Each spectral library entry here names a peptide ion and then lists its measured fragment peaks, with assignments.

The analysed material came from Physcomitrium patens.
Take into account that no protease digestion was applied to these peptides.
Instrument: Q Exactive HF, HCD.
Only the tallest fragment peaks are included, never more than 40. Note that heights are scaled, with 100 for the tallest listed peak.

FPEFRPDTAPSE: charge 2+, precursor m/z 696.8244
126.055 7
129.102 19
136.076 8
138.055 7
148.060 10 y1
148.097 11
148.106 7
169.097 5 internal-AP
173.129 6
178.198 9
185.092 22 internal-PS
199.107 5 internal-PE-CO
204.086 5
217.133 11 a2
227.102 6 internal-PE
235.092 18 y2
245.128 12 b2
314.134 9 y3-H2O
332.145 100 y3
374.171 6 b3
457.723 10
506.250 8
531.258 8 b9^2
602.331 7
614.789 6 b11-NH3^2
623.292 25 b11^2
677.341 9 b5
678.853 14
872.413 6 y8
889.422 12 b7
914.437 37
990.470 13 b8
1017.479 9
1019.479 14 y9
1033.509 25 a9
1043.495 5 b9-H2O
1061.504 100 b9
1130.518 7 y10-H2O
1148.521 25 y10
1245.578 16
Reliability: very strong